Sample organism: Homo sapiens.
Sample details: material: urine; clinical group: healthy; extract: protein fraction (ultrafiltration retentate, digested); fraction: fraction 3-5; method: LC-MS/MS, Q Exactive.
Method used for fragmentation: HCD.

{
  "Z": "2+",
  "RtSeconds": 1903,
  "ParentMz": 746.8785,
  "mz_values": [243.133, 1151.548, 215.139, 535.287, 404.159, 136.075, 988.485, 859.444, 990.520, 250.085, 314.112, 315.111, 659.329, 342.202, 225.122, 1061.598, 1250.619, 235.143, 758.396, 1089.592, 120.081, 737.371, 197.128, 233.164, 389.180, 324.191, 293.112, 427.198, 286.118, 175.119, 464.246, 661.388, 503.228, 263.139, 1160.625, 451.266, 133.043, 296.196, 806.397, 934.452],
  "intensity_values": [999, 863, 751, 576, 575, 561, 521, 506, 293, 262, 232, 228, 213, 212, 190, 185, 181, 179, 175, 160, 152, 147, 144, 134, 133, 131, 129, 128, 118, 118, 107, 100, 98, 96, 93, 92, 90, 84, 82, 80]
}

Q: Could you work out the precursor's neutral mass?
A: Subtract 1.00728 from the m/z and multiply the result by 2: 1491.742 Da.

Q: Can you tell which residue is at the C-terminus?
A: Residue: alanine (A).

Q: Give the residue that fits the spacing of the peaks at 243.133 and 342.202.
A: They sit 99.069 apart, and that matches valine (V) (residue mass 99.068).

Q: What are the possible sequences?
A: ELVYETVRVPGC[+57.0215]A - near certain

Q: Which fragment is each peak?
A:
243.133	b2
1151.548	y10
215.139	a2
404.159	y4
136.075	imm. Y
988.485	y9
859.444	y8
990.520	b8
250.085	y2
315.111	int(PGC[+57.0215])
659.329	y6
342.202	b3
225.122	b2-H2O
1061.598	a9
1250.619	y11
235.143	int(VY-CO)
758.396	y7
1089.592	b9
197.128	int(VP)
324.191	b3-H2O
293.112	int(YE)
503.228	y5
263.139	int(VY)
133.043	imm. C(cam)